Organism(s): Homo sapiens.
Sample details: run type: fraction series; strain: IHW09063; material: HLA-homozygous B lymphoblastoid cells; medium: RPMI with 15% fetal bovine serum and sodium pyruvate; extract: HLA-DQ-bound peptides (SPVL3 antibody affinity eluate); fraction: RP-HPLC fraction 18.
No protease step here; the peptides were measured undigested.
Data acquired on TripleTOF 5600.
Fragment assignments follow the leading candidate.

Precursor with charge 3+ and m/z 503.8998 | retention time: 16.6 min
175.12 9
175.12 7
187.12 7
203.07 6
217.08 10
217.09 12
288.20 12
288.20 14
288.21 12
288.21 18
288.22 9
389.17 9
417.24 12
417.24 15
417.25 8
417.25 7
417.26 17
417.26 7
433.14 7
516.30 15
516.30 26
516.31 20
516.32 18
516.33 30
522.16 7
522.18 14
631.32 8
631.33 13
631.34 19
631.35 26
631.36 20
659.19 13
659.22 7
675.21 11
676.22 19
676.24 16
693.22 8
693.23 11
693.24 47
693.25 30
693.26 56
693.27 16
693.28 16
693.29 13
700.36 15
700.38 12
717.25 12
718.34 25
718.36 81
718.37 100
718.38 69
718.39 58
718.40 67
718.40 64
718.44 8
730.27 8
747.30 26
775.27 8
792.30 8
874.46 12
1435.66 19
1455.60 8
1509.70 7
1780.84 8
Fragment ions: 175.12 -> y(1); 288.20 -> y(2); 417.24 -> y(3); 516.31 -> y(4); 631.34 -> y(5); 718.37 -> y(6); 874.46 -> y(8); 522.18 -> b(4); 693.25 -> b(6); 792.30 -> b(7); 700.36 -> y(6)-H2O; 676.22 -> b(6)-NH3; 775.27 -> b(7)-NH3; 217.08 -> a(2)
ID: DENYNGVSDVELR (prob. 99%)
Modified residues: none
Molecular formula: C62H96N18O26
Mass error: +2.2 ppm
Share of listed intensity explained: 23%
Bonds covered: 9 of 12
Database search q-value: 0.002
Protein's organism: Homo sapiens
Precursor neutral mass: 1508.678 Da
Order taken from the database: D1-Y4